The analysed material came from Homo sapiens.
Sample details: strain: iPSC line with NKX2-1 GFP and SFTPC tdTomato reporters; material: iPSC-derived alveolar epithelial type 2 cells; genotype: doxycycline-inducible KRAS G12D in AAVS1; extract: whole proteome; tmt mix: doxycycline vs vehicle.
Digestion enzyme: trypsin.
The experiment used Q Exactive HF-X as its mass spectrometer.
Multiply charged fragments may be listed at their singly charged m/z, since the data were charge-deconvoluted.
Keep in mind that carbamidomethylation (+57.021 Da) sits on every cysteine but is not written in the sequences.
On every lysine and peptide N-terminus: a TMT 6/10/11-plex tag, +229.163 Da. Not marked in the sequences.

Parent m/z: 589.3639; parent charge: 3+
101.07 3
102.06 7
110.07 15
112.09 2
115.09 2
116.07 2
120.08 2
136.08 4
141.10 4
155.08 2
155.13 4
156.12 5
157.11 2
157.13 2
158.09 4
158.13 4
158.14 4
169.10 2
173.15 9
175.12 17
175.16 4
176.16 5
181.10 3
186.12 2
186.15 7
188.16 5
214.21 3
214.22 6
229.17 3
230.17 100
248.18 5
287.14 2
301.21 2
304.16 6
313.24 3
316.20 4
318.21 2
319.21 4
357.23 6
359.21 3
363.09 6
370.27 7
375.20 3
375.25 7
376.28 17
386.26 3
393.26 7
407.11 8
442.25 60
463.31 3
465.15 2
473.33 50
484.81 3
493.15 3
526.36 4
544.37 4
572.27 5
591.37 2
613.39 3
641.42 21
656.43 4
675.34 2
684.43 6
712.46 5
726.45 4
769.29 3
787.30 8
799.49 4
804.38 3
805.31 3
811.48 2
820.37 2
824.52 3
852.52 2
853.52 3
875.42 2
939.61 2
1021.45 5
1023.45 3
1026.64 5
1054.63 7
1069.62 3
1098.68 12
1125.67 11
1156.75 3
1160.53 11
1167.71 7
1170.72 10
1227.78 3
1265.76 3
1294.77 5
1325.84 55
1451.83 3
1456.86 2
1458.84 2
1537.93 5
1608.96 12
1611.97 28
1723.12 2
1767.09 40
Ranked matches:
#1 PDPAKSAPAPK - 0.99
Modified residues: only the fixed ones
Calculated mass: 1765.0707 Da
Share of listed intensity explained: 39%
Identified fragments:
| m/z | ion |
|---|---|
| 230.17 | intact tag |
| 376.28 | y1 |
| 442.25 | b2 |
| 473.33 | y2 |
| 526.36 | y3-H2O |
| 544.37 | y3 |
| 613.39 | PAKS internal |
| 641.42 | y4 |
| 684.43 | PAKSA internal |
| 712.46 | y5 |
| 799.49 | y6 |
| 1026.64 | a6 |
| 1054.63 | b6 |
| 1125.67 | b7 |
| 1156.75 | y7 |
| 1227.78 | y8 |